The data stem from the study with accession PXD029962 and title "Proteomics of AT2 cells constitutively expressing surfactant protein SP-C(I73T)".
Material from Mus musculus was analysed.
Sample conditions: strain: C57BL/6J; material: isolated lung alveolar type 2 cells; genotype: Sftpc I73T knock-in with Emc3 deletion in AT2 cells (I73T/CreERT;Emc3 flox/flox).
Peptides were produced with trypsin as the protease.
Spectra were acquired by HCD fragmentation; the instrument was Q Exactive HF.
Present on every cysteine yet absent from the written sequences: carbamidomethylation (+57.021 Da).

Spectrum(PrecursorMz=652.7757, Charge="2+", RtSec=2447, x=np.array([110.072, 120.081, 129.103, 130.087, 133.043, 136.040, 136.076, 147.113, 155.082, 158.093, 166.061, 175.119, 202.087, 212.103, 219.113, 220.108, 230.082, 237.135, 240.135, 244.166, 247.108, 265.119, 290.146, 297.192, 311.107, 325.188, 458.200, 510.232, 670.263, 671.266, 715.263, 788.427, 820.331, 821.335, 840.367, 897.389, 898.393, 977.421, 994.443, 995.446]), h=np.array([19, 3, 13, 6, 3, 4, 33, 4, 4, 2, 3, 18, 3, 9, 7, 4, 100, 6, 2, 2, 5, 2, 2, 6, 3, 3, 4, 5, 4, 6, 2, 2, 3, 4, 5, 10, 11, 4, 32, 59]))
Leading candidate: YM[Oxidation]PGGLCGYDR (very high, 99%)
Modified residues: oxidation on M2 | Formula: C55H81N15O18S2 | Error: +3.3 ppm | Intensity explained: 33% | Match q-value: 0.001 | Protein match: SEC14-like 3 (S. cerevisiae) (Sec14l3, Q5SQ27) | Organism: Mus musculus | Precursor neutral mass: 1303.537 Da
Fragment ions: 175.12 = y1, 290.15 = y2, 510.23 = y4, 670.26 = y5, 840.37 = y7, 897.39 = y8, 994.44 = y9, 311.11 = b2, 158.09 = y1-NH3, 977.42 = y9-NH3, 247.11 = b2-CH4SO, 212.10 = internal PGG, 325.19 = internal PGGL, 133.04 = immonium C(cam), 136.08 = immonium Y